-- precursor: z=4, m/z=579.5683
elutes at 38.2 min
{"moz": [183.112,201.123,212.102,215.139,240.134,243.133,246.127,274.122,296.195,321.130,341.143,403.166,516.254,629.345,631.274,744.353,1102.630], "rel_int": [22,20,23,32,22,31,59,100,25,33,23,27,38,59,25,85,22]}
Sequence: IC[Carbamidomethyl]LELDIVQEAIKKEEKEK
Confidence: very likely
Error: -0.6 ppm | Share of listed intensity explained: 70% | Bonds covered: 5 of 18 | From protein: SLPTX10 (A0A646QD99) | Protein positions: 85-103 | Observed mass: 2314.244 Da | Order not shown by the fragments: I1-C2, L3-E4, I7-E10, A11-K19
Fragment annotation: 215.14 = LE-CO internal; 243.13 = LE internal; 246.13 = a2; 274.12 = b2; 403.17 = C[Carbamidomethyl]LE internal; 516.25 = b4; 629.35 = b5; 744.35 = b6; 1102.63 = y9

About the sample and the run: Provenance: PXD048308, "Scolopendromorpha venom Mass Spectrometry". Experimental condition: organism: Hemiscolopendra marginata; material: whole venom; extract: tryptic digest with spiked E. coli protein standards. The digesting enzyme was trypsin. The instrument used was Q Exactive HF.